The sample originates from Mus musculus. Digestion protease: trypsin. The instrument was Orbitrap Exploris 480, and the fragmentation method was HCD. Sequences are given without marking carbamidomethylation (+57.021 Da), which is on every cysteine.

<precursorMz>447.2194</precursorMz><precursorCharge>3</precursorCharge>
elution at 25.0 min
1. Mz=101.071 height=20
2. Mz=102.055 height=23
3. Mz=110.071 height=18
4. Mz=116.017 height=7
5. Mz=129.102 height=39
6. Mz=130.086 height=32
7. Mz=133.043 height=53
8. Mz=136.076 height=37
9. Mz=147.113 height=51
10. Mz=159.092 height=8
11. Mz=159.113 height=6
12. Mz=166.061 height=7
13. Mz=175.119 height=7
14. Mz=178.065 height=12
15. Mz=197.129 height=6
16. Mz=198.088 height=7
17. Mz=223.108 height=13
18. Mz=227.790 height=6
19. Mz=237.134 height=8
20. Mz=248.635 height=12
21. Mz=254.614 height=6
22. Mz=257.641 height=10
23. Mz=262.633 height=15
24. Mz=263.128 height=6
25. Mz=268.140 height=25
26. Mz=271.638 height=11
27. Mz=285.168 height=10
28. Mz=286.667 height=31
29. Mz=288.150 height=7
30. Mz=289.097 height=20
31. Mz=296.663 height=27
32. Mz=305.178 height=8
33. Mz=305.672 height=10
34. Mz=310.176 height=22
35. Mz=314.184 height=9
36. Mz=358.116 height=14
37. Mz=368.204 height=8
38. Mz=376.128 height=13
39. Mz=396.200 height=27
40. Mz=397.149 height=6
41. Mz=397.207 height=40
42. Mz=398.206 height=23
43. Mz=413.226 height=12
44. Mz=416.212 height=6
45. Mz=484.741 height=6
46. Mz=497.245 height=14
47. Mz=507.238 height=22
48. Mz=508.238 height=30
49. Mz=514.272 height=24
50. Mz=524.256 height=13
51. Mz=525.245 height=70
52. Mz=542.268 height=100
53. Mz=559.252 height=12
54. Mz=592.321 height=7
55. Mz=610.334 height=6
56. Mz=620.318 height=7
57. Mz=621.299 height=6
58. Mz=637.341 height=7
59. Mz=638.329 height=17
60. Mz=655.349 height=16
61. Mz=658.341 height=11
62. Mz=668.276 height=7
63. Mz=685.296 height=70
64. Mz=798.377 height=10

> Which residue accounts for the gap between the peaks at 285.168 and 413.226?
Spacing 128.058 -> glutamine (Q), residue mass 128.059.

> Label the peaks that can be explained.
101.071: a1
102.055: imm E
129.102: y1-H2O
130.086: y1-NH3
133.043: imm C(cam)
136.076: imm Y
147.113: y1
262.633: b4-H2O++
263.128: b4-NH3++
268.140: b2-NH3
271.638: b4++
285.168: b2
289.097: int. CQ
310.176: y2
358.116: int. CQS-H2O
376.128: int. CQS
396.200: b3-NH3
397.207: y3
413.226: b3
508.238: y4-NH3
514.272: a4
524.256: b4-H2O
525.245: b4-NH3
542.268: b4
637.341: b5-H2O
638.329: b5-NH3
655.349: b5
668.276: y5-NH3
685.296: y5
798.377: y6

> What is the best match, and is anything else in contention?
QRQEICQSYK
Confidence: very strong, 99%

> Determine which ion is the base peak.
Peak at m/z 542.268, assigned b4: the first 4 residues (QRQE), charge 1+.

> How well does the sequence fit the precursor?
Expected m/z 447.2190; deviation +1.0 ppm.